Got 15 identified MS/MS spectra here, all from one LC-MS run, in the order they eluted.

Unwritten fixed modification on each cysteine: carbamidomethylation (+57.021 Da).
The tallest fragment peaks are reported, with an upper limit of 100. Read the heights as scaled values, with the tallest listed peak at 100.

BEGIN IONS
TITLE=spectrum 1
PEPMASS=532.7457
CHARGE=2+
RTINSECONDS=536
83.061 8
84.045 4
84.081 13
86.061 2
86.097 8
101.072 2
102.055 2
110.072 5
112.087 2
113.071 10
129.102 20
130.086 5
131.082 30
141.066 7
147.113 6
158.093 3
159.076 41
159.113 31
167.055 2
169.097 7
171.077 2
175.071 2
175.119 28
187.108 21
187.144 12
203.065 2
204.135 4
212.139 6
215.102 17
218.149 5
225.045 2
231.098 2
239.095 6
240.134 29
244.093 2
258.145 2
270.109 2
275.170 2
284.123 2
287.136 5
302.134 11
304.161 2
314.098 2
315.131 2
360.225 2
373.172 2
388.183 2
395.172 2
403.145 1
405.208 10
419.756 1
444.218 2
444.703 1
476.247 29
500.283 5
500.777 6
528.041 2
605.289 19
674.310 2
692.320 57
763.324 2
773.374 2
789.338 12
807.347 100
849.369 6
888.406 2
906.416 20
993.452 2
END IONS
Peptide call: SAAGASSGAEEK
Assignment confidence: fairly confident, 90%
Modified residues: none; Mass error: -1.3 ppm; Bond coverage: 4 of 11; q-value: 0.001; Species: Myxococcus xanthus
Fragment assignments:
- y1, 147.113
- y10, 906.416
- b2, 159.076
- b4, 287.136
- b10, 789.338
- y1-H2O, 129.102
- y1-NH3, 130.086
- y2-H2O, 258.145
- y6-NH3²⁺, 302.134
- y10-H2O, 888.406
- y10-H2O²⁺, 444.703
- b2-H2O, 141.066
- a2, 131.082
- imm(E-H2O), 84.045
- imm(K-NH3), 84.081
- imm(E), 102.055

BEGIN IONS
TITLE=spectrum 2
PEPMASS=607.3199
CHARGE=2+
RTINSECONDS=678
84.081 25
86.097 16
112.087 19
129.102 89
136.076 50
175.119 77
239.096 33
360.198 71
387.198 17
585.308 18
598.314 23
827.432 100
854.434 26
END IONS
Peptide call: TERPAAIDNAR
Assignment confidence: fairly confident, 90%
Modified residues: none; Mass error: +3.4 ppm; Bond coverage: 3 of 10; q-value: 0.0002; Species: Myxococcus xanthus
Fragment assignments:
- y1, 175.119
- y3, 360.198
- y8, 827.432
- b3, 387.198
- b8, 854.434
- prec-H2O²⁺, 598.314
- imm(L/I), 86.097
- imm(R-NH3), 112.087

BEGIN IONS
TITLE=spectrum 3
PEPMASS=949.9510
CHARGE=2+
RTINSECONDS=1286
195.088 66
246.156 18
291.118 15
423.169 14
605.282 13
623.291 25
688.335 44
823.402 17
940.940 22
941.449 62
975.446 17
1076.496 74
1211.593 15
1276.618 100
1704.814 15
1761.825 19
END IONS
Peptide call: HGNNTVTVTATDAAGNEAR
Assignment confidence: fairly confident, 90%
Modified residues: none; Mass error: -0.2 ppm; Bond coverage: 8 of 18; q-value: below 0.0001; Species: Myxococcus xanthus
Fragment assignments:
- y2, 246.156
- y7, 688.335
- y10, 975.446
- y11, 1076.496
- y13, 1276.618
- y17, 1704.814
- y18, 1761.825
- b2, 195.088
- b4, 423.169
- b6, 623.291
- b8, 823.402
- b3-H2O, 291.118
- b6-H2O, 605.282
- prec-H2O²⁺, 940.940
- prec-NH3²⁺, 941.449

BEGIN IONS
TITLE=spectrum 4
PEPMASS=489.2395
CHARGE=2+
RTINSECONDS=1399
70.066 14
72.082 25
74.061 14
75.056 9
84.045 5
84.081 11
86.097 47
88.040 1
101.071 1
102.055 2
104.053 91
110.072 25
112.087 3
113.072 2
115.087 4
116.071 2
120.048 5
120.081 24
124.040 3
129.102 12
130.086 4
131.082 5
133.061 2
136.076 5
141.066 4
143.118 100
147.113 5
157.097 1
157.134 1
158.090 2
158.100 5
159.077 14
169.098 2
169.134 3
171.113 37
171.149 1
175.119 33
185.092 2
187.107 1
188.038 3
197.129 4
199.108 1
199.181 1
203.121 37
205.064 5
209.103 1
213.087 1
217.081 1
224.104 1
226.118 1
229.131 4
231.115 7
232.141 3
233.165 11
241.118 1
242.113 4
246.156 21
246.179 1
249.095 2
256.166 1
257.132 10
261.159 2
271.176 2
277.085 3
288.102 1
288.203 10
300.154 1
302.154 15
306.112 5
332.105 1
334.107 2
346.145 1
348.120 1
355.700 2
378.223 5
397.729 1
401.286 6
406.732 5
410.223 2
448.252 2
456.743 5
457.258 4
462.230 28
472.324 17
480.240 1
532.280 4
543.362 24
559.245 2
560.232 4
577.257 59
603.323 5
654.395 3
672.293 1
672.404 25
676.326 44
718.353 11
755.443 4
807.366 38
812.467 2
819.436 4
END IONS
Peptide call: GIMVDSEAR
Assignment confidence: confident, 99%
Modified residues: none; Mass error: -0.3 ppm; Bond coverage: 6 of 8; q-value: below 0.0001; Species: Myxococcus xanthus
Fragment assignments:
- y1, 175.119
- y2, 246.156
- y4, 462.230
- y5, 577.257
- y6, 676.326
- y7, 807.366
- b2, 171.113
- b3, 302.154
- y1-NH3, 158.090
- y2-NH3, 229.131
- y5-H2O, 559.245
- y5-NH3, 560.232
- a2, 143.118
- int. MV-CO, 203.121
- int. SE, 217.081
- int. MV, 231.115
- int. MVD, 346.145
- imm(V), 72.082
- imm(E-H2O), 84.045
- imm(L/I), 86.097
- imm(D), 88.040
- imm(E), 102.055
- imm(M), 104.053
- imm(R-NH3), 112.087
Probable co-eluting peptide: TGM[+15.9949]EAAIIR, charge 2, m/z 489.26; its peaks: b2 159.077, y2 288.203, b3 306.112, y3 401.286, y4 472.324, y5 543.362, y6 672.404, y7 819.436

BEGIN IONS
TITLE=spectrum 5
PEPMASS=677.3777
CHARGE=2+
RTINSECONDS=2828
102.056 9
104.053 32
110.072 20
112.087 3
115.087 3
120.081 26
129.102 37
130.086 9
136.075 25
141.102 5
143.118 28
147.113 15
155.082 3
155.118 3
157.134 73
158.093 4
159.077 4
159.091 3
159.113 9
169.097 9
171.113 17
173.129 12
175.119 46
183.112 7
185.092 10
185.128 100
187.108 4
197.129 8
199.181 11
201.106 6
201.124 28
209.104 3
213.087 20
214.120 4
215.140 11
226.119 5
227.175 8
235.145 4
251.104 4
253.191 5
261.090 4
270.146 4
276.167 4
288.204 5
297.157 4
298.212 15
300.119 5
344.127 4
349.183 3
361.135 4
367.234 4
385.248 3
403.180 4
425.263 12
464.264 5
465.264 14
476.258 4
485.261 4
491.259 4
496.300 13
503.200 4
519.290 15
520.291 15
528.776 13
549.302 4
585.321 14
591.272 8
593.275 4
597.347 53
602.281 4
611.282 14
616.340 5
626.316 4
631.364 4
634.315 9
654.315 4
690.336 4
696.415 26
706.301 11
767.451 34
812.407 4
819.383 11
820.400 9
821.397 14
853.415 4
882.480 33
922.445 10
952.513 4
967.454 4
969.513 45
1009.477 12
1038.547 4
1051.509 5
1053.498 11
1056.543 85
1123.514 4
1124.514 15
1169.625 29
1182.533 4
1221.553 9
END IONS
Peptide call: ALLSSDAVTAHIR
Assignment confidence: confident, 99%
Modified residues: none; Mass error: -0.3 ppm; Bond coverage: 11 of 12; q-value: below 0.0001; Species: Myxococcus xanthus
Fragment assignments:
- y1, 175.119
- y2, 288.204
- y3, 425.263
- y4, 496.300
- y5, 597.347
- y6, 696.415
- y7, 767.451
- y8, 882.480
- y9, 969.513
- y9²⁺, 485.261
- y10, 1056.543
- y10²⁺, 528.776
- y11, 1169.625
- y11²⁺, 585.321
- b2, 185.128
- b3, 298.212
- b4, 385.248
- y1-NH3, 158.093
- y9-H2O²⁺, 476.258
- b4-H2O, 367.234
- a2, 157.134
- int. AV-CO, 143.118
- int. AV, 171.113
- int. LS-CO, 173.129
- int. LS-H2O, 183.112
- int. LL-CO, 199.181
- int. LS, 201.124
- int. AH, 209.104
- int. LL, 227.175
- int. SSDA, 361.135
- int. LSSD, 403.180
- imm(H), 110.072
- imm(R-NH3), 112.087

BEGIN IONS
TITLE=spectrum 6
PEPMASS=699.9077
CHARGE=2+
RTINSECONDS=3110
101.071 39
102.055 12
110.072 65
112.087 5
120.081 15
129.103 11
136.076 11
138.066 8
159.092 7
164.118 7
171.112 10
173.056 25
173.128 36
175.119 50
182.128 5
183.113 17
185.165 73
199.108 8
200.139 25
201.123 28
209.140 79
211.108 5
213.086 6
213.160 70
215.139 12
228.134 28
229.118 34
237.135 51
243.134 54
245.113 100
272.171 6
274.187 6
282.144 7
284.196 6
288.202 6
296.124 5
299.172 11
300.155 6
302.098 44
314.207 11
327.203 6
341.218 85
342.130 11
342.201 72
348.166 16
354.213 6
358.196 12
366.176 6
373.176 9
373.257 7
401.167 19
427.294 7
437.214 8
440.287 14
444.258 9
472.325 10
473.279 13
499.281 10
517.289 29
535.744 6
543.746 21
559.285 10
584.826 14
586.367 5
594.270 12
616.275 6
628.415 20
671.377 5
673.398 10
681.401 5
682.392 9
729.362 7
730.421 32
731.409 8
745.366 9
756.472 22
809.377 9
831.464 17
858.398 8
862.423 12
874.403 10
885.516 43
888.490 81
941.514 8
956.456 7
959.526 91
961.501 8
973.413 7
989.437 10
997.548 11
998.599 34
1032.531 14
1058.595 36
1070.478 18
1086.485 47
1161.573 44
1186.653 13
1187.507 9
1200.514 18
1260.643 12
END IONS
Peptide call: LVQVAGTGSLGQIR
Assignment confidence: confident, 99%
Modified residues: none; Mass error: +1.3 ppm; Bond coverage: 11 of 13; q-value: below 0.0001; Species: Myxococcus xanthus
Fragment assignments:
- y1, 175.119
- y2, 288.202
- y4, 473.279
- y5, 586.367
- y6, 673.398
- y7, 730.421
- y8, 831.464
- y9, 888.490
- y10, 959.526
- y11, 1058.595
- y12, 1186.653
- b2, 213.160
- b3, 341.218
- b4, 440.287
- y10-H2O, 941.514
- y12-H2O²⁺, 584.826
- a2, 185.165
- int. VAG, 228.134
- int. QVA, 299.172
- int. VQV, 327.203
- imm(Q), 101.071
- imm(R-NH3), 112.087
Probable co-eluting peptide: HVEAVMVDGVWR, charge 2, m/z 699.35; its peaks: b2 237.135, b3 366.176, b4 437.214, y4 517.289, y7 862.423, y9 1032.531, y10 1161.573, y11 1260.643

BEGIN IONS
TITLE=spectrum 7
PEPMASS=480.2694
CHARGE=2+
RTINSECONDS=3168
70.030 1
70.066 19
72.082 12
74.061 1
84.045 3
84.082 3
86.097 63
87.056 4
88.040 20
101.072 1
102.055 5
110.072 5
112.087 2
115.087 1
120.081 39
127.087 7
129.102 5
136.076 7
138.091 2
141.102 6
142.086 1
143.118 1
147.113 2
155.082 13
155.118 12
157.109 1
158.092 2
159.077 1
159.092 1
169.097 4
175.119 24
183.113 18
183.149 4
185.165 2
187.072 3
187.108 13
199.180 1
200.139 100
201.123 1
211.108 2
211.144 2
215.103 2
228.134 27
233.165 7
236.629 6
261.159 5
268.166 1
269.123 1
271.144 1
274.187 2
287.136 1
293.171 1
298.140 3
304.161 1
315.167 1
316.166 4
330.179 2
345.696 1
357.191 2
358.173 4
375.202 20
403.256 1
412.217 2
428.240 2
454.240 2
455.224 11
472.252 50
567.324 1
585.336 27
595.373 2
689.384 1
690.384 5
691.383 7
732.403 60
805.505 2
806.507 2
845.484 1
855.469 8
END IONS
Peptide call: NLFLPAER
Assignment confidence: confident, 99%
Modified residues: none; Mass error: +0.7 ppm; Bond coverage: 7 of 7; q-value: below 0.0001; Species: Myxococcus xanthus
Fragment assignments:
- y1, 175.119
- y2, 304.161
- y4, 472.252
- y4²⁺, 236.629
- y5²⁺, 293.171
- y6, 732.403
- y7, 845.484
- b2, 228.134
- b3, 375.202
- b5, 585.336
- y1-H2O, 157.109
- y1-NH3, 158.092
- y2-NH3, 287.136
- y4-H2O, 454.240
- y4-NH3, 455.224
- b2-NH3, 211.108
- b3-H2O, 357.191
- b3-NH3, 358.173
- b5-H2O, 567.324
- a1, 87.056
- a2, 200.139
- int. PA-CO, 141.102
- int. PA, 169.097
- int. LP-CO, 183.149
- int. LP, 211.144
- int. LF-CO, 233.165
- int. LF, 261.159
- int. PAE, 298.140
- imm(P), 70.066
- imm(E-H2O), 84.045
- imm(L/I), 86.097
- imm(E), 102.055
- imm(R-NH3), 112.087
- imm(F), 120.081

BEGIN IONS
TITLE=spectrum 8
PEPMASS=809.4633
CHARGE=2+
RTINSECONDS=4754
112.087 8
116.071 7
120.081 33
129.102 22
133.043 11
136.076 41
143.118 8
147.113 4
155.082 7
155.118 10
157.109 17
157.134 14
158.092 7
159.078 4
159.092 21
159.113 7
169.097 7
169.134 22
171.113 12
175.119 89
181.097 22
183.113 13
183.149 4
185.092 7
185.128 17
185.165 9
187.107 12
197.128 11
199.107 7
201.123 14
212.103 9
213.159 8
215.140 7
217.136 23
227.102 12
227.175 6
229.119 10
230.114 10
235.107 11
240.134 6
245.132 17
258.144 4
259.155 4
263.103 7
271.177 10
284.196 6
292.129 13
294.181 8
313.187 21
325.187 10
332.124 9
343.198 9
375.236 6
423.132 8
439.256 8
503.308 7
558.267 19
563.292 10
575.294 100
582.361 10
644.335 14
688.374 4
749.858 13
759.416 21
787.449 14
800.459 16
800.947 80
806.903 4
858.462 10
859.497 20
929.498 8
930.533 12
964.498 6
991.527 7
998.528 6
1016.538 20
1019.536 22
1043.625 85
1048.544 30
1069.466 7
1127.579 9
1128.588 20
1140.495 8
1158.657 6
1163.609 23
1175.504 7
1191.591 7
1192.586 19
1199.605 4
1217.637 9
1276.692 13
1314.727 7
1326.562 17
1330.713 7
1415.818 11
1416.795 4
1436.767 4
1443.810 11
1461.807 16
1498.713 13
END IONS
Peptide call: RFGVDLAPYPTLLR
Assignment confidence: confident, 99%
Modified residues: none; Mass error: +5.1 ppm; Bond coverage: 10 of 13; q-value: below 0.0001; Species: Myxococcus xanthus
Fragment assignments:
- y1, 175.119
- y7, 859.497
- y8, 930.533
- y9, 1043.625
- y10, 1158.657
- y12, 1314.727
- y13, 1461.807
- b5, 575.294
- b6, 688.374
- b7, 759.416
- b9, 1019.536
- b11, 1217.637
- b12, 1330.713
- b13, 1443.810
- y1-H2O, 157.109
- y1-NH3, 158.092
- y2-NH3, 271.177
- y5-NH3, 582.361
- b5-NH3, 558.267
- b11-H2O, 1199.605
- prec-H2O²⁺, 800.459
- prec-NH3²⁺, 800.947
- int. LA-CO, 157.134
- int. AP, 169.097
- int. PT-CO, 171.113
- int. PT-H2O, 181.097
- int. LA, 185.128
- int. TL-H2O, 197.128
- int. PT, 199.107
- int. DL-CO, 201.123
- int. TL, 215.140
- int. LL, 227.175
- int. DL, 229.119
- imm(R-NH3), 112.087
- imm(F), 120.081
- imm(Y), 136.076

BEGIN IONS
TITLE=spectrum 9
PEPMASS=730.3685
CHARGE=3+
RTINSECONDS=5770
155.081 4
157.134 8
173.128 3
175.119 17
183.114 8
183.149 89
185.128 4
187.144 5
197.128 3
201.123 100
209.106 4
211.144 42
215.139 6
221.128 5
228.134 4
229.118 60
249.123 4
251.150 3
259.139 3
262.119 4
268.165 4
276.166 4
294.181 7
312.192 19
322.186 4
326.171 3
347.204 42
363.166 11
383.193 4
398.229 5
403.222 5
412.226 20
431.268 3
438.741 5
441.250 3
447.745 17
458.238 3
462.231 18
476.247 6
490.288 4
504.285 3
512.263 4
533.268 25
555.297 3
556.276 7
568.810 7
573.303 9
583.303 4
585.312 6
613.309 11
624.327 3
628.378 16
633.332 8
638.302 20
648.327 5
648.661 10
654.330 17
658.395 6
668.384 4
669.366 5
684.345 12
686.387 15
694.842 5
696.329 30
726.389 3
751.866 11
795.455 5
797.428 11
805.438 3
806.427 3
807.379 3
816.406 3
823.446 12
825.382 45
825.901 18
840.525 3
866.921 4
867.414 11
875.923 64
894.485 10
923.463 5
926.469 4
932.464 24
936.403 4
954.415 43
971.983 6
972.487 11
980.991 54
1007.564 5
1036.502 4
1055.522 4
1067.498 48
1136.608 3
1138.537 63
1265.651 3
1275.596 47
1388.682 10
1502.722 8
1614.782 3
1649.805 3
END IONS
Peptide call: VEPLTFNLHALEEYADATR
Assignment confidence: confident, 99%
Modified residues: none; Mass error: +1.7 ppm; Bond coverage: 16 of 18; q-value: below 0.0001; Species: Myxococcus xanthus
Fragment assignments:
- y1, 175.119
- y2, 276.166
- y3, 347.204
- y4, 462.231
- y5, 533.268
- y6, 696.329
- y8, 954.415
- y9, 1067.498
- y10, 1138.537
- y11, 1275.596
- y11²⁺, 638.302
- y12, 1388.682
- y12²⁺, 694.842
- y13, 1502.722
- y13²⁺, 751.866
- y14, 1649.805
- y15²⁺, 875.923
- y16²⁺, 932.464
- y17²⁺, 980.991
- y17³⁺, 654.330
- b2, 229.118
- b3, 326.171
- y2-NH3, 259.139
- y8-H2O, 936.403
- y15-H2O²⁺, 866.921
- y15-NH3²⁺, 867.414
- y16-H2O²⁺, 923.463
- y17-H2O²⁺, 971.983
- y17-NH3²⁺, 972.487
- y18-H2O²⁺, 1036.502
- b6-H2O, 669.366
- a2, 201.123
- int. AL-CO, 157.134
- int. PL-CO, 183.149
- int. AL, 185.128
- int. LT-CO, 187.144
- int. LT-H2O, 197.128
- int. PL, 211.144
- int. LT, 215.139
- int. TF-CO, 221.128
- int. NL, 228.134
- int. TF, 249.123
- int. LH, 251.150
- int. FN, 262.119
- int. PLT-H2O, 294.181
- int. PLT, 312.192
- int. LHA, 322.186
- int. TFN, 363.166
- int. LTFN, 476.247
- int. FNLH, 512.263
- int. PLTFN, 573.303
- int. PLTFNL, 686.387

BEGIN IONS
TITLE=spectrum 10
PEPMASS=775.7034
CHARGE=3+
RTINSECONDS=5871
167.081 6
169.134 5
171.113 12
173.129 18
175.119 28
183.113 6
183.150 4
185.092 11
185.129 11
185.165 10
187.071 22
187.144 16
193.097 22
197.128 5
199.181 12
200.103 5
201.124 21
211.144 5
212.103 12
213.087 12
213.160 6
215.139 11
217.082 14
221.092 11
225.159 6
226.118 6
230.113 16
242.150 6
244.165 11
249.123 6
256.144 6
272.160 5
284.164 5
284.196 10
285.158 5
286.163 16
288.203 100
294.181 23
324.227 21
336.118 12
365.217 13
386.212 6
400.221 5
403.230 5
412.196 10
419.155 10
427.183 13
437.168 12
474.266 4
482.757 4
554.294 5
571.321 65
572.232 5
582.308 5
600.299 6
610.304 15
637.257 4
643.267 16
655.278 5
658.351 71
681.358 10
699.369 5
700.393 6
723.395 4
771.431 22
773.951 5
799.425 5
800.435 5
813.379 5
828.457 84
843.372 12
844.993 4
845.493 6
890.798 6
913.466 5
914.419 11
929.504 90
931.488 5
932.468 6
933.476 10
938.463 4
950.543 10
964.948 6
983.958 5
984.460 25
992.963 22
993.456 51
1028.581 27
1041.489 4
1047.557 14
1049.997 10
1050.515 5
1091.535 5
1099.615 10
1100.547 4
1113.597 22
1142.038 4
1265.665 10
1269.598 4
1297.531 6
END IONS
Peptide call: GYDTFACAGPWAVTGLSPADLR
Assignment confidence: confident, 99%
Modified residues: only the fixed ones; Mass error: -0.5 ppm; Bond coverage: 15 of 21; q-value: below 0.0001; Species: Myxococcus xanthus
Fragment assignments:
- y1, 175.119
- y2, 288.203
- y3, 403.230
- y4, 474.266
- y5, 571.321
- y5²⁺, 286.163
- y6, 658.351
- y7, 771.431
- y8, 828.457
- y9, 929.504
- y10, 1028.581
- y11, 1099.615
- b2, 221.092
- b3, 336.118
- b4, 437.168
- b6, 655.278
- b12, 1297.531
- y5-NH3, 554.294
- b4-H2O, 419.155
- b6-H2O, 637.257
- a2, 193.097
- int. SP-H2O, 167.081
- int. AV, 171.113
- int. VT-CO, 173.129
- int. VT-H2O, 183.113
- int. SP, 185.092
- int. VT, 201.124
- int. DT, 217.082
- int. AGP, 226.118
- int. TF, 249.123
- int. AVT, 272.160
- int. AGPW, 412.196
Probable co-eluting peptide: GETQALVVTTLGTSDDEQRLEMLGGMAFK, charge 4, m/z 775.14; its peaks: b2 187.071, y2 294.181, y3 365.217, b6 600.299, y6 610.304, b7 699.369

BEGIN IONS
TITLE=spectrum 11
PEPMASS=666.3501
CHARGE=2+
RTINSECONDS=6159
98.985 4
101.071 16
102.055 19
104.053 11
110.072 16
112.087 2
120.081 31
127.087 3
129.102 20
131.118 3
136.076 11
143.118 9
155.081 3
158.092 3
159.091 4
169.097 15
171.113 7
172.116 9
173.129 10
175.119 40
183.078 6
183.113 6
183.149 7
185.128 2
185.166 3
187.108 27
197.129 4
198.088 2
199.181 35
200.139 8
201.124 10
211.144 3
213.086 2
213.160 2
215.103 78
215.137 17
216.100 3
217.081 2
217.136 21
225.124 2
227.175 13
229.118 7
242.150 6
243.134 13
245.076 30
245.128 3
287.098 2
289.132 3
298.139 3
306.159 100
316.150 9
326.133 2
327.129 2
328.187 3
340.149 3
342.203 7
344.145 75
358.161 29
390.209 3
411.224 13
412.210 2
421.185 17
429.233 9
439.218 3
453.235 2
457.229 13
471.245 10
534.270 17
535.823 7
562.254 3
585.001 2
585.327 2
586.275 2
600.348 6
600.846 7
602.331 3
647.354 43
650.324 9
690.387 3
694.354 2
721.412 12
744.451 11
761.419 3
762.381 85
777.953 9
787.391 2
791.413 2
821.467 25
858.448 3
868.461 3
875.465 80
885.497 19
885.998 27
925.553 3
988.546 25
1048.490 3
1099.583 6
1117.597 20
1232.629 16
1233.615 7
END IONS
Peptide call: VDELLDLLDMR
Assignment confidence: confident, 99%
Modified residues: none; Mass error: +4.0 ppm; Bond coverage: 10 of 10; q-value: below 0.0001; Species: Myxococcus xanthus
Fragment assignments:
- y1, 175.119
- y2, 306.159
- y3, 421.185
- y4, 534.270
- y5, 647.354
- y6, 762.381
- y7, 875.465
- y8, 988.546
- y9, 1117.597
- y10, 1232.629
- b2, 215.103
- b3, 344.145
- b4, 457.229
- y1-NH3, 158.092
- y2-NH3, 289.132
- y7-H2O²⁺, 429.233
- y9-H2O, 1099.583
- b3-H2O, 326.133
- b4-H2O, 439.218
- a2, 187.108
- a3, 316.150
- int. LL-CO, 199.181
- int. LD-CO, 201.124
- int. EL-CO, 215.137
- int. DE-CO, 217.081
- int. EL-H2O, 225.124
- int. LL, 227.175
- int. LD, 229.118
- int. EL, 243.134
- int. DE, 245.076
- int. DEL-H2O, 340.149
- int. LLD, 342.203
- int. DEL, 358.161
- int. DELL, 471.245
- imm(E), 102.055
- imm(M), 104.053
- imm(R-NH3), 112.087

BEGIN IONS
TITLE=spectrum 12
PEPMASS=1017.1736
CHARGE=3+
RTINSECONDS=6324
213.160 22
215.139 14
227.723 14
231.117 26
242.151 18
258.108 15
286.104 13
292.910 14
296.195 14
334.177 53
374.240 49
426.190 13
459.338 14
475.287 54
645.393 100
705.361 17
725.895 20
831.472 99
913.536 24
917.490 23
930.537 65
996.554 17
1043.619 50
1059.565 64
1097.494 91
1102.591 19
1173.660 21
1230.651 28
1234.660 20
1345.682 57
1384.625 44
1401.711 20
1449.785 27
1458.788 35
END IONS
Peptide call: MVAESLQAHSSGWYTTQELVWGITGLGK
Assignment confidence: fairly confident, 90%
Modified residues: none; Mass error: -0.8 ppm; Bond coverage: 8 of 27; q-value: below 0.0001; Species: Myxococcus xanthus
Fragment assignments:
- y4, 374.240
- y5, 475.287
- y7, 645.393
- y8, 831.472
- y9, 930.537
- y10, 1043.619
- b2, 231.117
- b13, 1384.625
- y16-H2O²⁺, 917.490
- y26-NH3²⁺, 1401.711
- int. LV, 213.160
- int. IT, 215.139
- int. LQ, 242.151
- int. QE, 258.108

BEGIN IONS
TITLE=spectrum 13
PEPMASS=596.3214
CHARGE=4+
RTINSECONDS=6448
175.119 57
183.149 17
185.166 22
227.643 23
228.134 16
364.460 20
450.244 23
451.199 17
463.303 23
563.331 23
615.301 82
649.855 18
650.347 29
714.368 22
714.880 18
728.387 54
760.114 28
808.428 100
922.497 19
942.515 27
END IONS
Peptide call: VLHISSGNLYGGIETLLHTMAR
Assignment confidence: fairly confident, 90%
Modified residues: none; Mass error: +1.7 ppm; Bond coverage: 7 of 21; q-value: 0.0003; Species: Myxococcus xanthus
Fragment assignments:
- y1, 175.119
- y5, 615.301
- y6, 728.387
- y8, 942.515
- y12²⁺, 649.855
- b4, 463.303
- b8, 808.428
- a2, 185.166
- int. NL, 228.134

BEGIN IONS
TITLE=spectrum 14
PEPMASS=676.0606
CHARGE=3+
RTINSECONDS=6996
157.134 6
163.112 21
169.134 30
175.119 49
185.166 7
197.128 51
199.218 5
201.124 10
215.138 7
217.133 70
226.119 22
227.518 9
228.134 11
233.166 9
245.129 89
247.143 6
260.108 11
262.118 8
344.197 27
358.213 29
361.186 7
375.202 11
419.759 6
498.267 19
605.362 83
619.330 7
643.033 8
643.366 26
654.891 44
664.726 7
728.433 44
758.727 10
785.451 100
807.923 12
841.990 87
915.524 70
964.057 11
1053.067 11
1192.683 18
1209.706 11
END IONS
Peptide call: VPFLNFVPFVIVRPPER
Assignment confidence: confident, 99%
Modified residues: none; Mass error: +1.8 ppm; Bond coverage: 9 of 16; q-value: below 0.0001; Species: Myxococcus xanthus
Fragment assignments:
- y1, 175.119
- y4, 498.267
- y10, 1209.706
- y10²⁺, 605.362
- y11²⁺, 654.891
- y12²⁺, 728.433
- y13²⁺, 785.451
- y14²⁺, 841.990
- y15²⁺, 915.524
- y16²⁺, 964.057
- y16³⁺, 643.033
- b2, 197.128
- b3, 344.197
- y10-NH3, 1192.683
- a2, 169.134
- int. PF-CO, 217.133
- int. LN, 228.134
- int. PF, 245.129
- int. FV, 247.143
- int. NF, 262.118
- int. PFL, 358.213
- int. NFV, 361.186
- int. FLN, 375.202

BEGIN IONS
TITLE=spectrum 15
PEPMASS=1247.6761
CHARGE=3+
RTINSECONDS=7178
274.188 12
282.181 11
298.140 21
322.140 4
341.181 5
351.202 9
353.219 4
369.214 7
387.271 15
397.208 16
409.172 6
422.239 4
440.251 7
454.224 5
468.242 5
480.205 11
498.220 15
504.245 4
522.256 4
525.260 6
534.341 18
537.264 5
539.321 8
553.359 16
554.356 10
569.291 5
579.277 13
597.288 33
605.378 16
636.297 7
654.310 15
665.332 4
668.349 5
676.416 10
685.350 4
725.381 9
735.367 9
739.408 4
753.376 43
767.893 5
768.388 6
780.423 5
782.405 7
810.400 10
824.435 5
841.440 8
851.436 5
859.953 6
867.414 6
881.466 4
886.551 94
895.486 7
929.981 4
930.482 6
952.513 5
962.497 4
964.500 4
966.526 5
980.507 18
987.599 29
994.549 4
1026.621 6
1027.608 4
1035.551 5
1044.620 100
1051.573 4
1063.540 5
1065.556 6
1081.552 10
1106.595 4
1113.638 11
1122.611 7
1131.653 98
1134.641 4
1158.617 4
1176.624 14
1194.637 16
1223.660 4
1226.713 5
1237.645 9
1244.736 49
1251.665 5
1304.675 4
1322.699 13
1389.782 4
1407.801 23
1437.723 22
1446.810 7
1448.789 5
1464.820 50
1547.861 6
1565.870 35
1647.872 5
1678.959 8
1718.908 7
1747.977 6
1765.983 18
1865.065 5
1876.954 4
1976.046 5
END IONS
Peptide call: EAPEAVGVGGLTLGADPLASAVSLTGYLSGTPLAAFIVR
Assignment confidence: confident, 99%
Modified residues: none; Mass error: +0.8 ppm; Bond coverage: 31 of 38; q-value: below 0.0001; Species: Myxococcus xanthus
Fragment assignments:
- y2, 274.188
- y3, 387.271
- y4, 534.341
- y5, 605.378
- y6, 676.416
- y8, 886.551
- y9, 987.599
- y10, 1044.620
- y11, 1131.653
- y12, 1244.736
- y13, 1407.801
- y14, 1464.820
- y15, 1565.870
- y16, 1678.959
- y17, 1765.983
- y18, 1865.065
- b3, 298.140
- b5, 498.220
- b6, 597.288
- b7, 654.310
- b8, 753.376
- b9, 810.400
- b10, 867.414
- b11, 980.507
- b12, 1081.552
- b13, 1194.637
- b14, 1251.665
- b15, 1322.699
- b16, 1437.723
- b18, 1647.872
- b19, 1718.908
- b21, 1876.954
- b22, 1976.046
- y11-H2O, 1113.638
- y13-H2O, 1389.782
- y14-H2O, 1446.810
- y15-H2O, 1547.861
- y17-H2O, 1747.977
- b4-H2O, 409.172
- b5-H2O, 480.205
- b6-H2O, 579.277
- b7-H2O, 636.297
- b8-H2O, 735.367
- b11-H2O, 962.497
- b12-H2O, 1063.540
- b13-H2O, 1176.624
- b15-H2O, 1304.675
- a6, 569.291
- a8, 725.381
- a9, 782.405
- a11, 952.513
- a14, 1223.660
- int. PLA, 282.181
- int. TGY, 322.140
- int. PLAA, 353.219
- int. PLAS, 369.214
- int. PEAV, 397.208
- int. PLASA, 440.251
- int. PLASAV, 539.321

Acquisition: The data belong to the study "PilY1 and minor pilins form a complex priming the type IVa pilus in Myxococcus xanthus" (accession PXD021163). Species: Myxococcus xanthus DK 1622. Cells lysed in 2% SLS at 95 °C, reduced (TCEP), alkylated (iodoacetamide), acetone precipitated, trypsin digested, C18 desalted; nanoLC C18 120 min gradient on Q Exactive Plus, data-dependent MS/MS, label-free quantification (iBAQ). Conditions of this sample: strain: DK1622 derivative. Protease used: trypsin.